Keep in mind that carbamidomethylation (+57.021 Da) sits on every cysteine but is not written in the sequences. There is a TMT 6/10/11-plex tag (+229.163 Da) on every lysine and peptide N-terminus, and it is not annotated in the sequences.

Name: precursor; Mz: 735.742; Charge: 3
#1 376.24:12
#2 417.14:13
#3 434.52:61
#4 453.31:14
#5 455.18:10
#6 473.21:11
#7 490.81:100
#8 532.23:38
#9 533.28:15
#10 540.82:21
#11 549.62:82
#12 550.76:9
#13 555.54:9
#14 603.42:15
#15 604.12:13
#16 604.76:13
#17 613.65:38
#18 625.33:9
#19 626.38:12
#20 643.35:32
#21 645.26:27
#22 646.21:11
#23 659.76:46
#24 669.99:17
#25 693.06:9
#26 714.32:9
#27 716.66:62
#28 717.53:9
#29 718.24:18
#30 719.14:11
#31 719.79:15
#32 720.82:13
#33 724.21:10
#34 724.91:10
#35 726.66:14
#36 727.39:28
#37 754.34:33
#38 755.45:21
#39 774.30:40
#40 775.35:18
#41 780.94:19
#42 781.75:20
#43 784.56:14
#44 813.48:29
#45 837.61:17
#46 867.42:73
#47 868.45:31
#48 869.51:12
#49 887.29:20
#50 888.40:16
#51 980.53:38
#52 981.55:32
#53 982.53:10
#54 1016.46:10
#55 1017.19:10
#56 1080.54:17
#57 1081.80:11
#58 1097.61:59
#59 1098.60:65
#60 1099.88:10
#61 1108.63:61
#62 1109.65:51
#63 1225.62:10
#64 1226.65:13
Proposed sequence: PSPDQIIQPLLELDQNR, 99%
Modified residues: only the fixed ones; Elemental formula: C94[13C]4H162N25[15N]O31; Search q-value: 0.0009; From protein: ELKS/Rab6-interacting/CAST family member 1 (ERC1, Q8IUD2); Location: 1004-1020
What each peak is:
417.14  y3
532.23  y4
533.28  y4 isotope
549.62  y9++
603.42  b9++
613.65  y10++
626.38  b4
645.26  y5
646.21  y5 isotope
659.76  b10++
669.99  y11++
716.66  b11++
726.66  y12++
754.34  b5
755.45  b5 isotope
774.30  y6
775.35  y6 isotope
780.94  b12++
837.61  b13++
867.42  b6
868.45  b6 isotope
980.53  b7
1016.46  b16++
1080.54  y9-NH3 or a8
1097.61  y9
1108.63  b8
1109.65  b8 isotope
1225.62  y10

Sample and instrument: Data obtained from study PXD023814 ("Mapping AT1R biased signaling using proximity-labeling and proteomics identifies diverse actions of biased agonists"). Source species: Homo sapiens. Recorded for this sample: material: cells (streptavidin-enriched proximity-labeled proteins); genotype: doxycycline-inducible AT1R-APEX overexpression; extract: biotin-streptavidin enrichment; method: TMT multiplexed labeling, Orbitrap. Peptides were produced with trypsin as the protease. Which fragmentation method? CID. Fragments were measured at unit resolution, so match them within 0.5 m/z.